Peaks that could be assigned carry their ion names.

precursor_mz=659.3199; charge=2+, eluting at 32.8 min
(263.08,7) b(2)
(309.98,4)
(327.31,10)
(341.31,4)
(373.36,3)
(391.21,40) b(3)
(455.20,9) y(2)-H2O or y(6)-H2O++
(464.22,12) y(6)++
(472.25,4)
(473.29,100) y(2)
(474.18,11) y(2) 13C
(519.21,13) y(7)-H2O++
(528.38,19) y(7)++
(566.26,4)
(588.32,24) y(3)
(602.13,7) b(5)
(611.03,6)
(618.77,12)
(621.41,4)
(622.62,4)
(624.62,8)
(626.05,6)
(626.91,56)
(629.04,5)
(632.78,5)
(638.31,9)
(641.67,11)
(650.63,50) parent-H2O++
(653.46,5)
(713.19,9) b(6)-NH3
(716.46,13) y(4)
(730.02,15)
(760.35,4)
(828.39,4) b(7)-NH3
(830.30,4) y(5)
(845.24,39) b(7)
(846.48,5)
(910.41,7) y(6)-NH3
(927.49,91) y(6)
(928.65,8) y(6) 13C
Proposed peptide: M[Oxidation]DQPNQDPK[TMT6plex] - 99%
Formula: C51[13C]4H89N14[15N]O20S | Monoisotopic mass: 1316.6234 Da | Precursor mass error: +1.4 ppm | Explained intensity: 72% | Backbone bonds with an ion: 6 of 8 | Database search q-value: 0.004

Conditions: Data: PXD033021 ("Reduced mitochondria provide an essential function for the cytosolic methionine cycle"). The biological material was derived from Paratrimastix pyriformis. Conditions of this sample: material: cells; tmt channels: differential centrifugation subcellular fractions (LOPIT). Digest: trypsin. Precursors were fragmented using CID; instrument: Orbitrap Fusion. Fragment m/z values are accurate only to about 0.5.